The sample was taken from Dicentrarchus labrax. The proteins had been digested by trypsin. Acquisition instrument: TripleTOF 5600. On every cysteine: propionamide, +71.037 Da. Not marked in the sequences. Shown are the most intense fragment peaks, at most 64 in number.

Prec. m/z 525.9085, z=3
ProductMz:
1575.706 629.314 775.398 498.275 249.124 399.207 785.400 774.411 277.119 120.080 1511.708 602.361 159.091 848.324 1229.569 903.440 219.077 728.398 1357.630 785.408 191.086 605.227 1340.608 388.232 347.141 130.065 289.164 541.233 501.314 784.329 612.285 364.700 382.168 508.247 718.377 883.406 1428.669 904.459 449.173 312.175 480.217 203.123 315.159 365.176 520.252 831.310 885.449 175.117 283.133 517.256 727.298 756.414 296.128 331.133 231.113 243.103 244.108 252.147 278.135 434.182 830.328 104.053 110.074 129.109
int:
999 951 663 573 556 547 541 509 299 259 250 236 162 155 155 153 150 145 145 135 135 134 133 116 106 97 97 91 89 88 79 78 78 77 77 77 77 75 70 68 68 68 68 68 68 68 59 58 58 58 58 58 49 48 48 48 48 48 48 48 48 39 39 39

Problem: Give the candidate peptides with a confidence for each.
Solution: M(+15.99)AQSNGWGVMVSHR (prob. 0.99)

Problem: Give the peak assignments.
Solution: 175.117 y1 +R, 312.175 y2 +H, 399.207 y3 +S, 498.275 y4 +V, 629.314 y5 +M, 315.159 y5(2+), 728.398 y6 +V, 364.700 y6(2+), 785.408 y7 +G, 1229.569 y11, 1357.630 y12 +Q, 1428.669 y13 +A, 219.077 b2 +M(+15.99)A, 347.141 b3 +Q, 605.227 b6 +SNG, 848.324 b8 +WG, 612.285 y5-17, 1340.608 y12-17, 541.233 b6-64, 784.329 b8-64, 830.328 b8-18, 831.310 b8-17, 191.086 a2, 1575.706 parent, 104.053 imm M, 159.091 imm W

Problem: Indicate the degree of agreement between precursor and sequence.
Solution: The calculated m/z is 525.9100, so the error is -2.9 ppm.